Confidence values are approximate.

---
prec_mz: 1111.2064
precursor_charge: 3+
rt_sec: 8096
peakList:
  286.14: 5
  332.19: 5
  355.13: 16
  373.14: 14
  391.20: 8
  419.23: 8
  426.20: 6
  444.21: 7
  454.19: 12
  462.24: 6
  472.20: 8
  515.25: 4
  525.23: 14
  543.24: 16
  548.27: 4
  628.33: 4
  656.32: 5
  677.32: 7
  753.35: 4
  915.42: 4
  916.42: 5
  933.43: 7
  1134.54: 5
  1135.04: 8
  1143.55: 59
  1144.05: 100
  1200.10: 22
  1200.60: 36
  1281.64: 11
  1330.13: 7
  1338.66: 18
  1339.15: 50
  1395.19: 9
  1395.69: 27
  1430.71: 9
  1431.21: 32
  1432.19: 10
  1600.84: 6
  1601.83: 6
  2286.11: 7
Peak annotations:
1143.55 b11
1339.15 y23²⁺ isotope
1200.60 y21²⁺ isotope
1395.69 y24²⁺ isotope
1200.10 y21²⁺
1338.66 y23²⁺
543.24 b6
355.13 b4-H2O
373.14 b4
525.23 b6-H2O
454.19 b5-H2O
1281.64 y22²⁺
1430.71 y25²⁺
1395.19 y24²⁺
472.20 b5
1135.04 y20-NH3²⁺
391.20 INY internal
419.23 y4
1330.13 y23-NH3²⁺
677.32 y6
2286.11 y20
933.43 b9
444.21 a5
1601.83 y14 isotope
462.24 AINY internal
1600.84 y14
656.32 b7
1134.54 y20-H2O²⁺
916.42 b9-NH3
286.14 ADV internal
332.19 y3
548.27 y5
915.42 b9-H2O
753.35 b8-NH3
628.33 y11-NH3²⁺
515.25 a6
Ranked matches:
#1 EGADVAINYLPSEEQDAQEVRQVIEESGQK - fairly high
Mods: none | Theoretical neutral mass: 3330.5852 Da | Precursor error: +3.7 ppm | Explained intensity: 75% | Cleavages seen: 13 of 29 | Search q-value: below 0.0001

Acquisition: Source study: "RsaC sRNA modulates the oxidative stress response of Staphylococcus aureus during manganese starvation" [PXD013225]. The sample was obtained from Staphylococcus aureus. Experimental condition: material: cytoplasmic proteins; method: label-free nanoLC-MS/MS. Peptides were produced with trypsin as the protease.